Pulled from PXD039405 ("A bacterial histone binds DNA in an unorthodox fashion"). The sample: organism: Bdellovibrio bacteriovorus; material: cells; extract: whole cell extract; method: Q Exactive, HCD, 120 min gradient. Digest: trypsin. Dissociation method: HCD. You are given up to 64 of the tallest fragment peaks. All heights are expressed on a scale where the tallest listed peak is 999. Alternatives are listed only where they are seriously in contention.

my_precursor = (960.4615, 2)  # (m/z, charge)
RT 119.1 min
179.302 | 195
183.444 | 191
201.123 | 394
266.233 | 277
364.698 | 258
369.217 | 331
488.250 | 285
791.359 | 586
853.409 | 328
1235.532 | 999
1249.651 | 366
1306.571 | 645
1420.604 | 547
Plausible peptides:
- ISVSINADESITVEDDGR, highly likely
Modified residues: none
Elemental formula: C78H130N22O34
Calculated monoisotopic mass: 1918.9120 Da
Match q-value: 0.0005
Protein: DNA gyrase subunit B (gyrB, Q6MRR8)
Protein positions: 62-79
Residues the ladder does not order: I1-S2, V3-I5, D8-I11, T12-R18
Labelled peaks: 791.359 y7, 1235.532 y11, 1306.571 y12, 1420.604 y13, 201.123 b2, 369.217 b4-H2O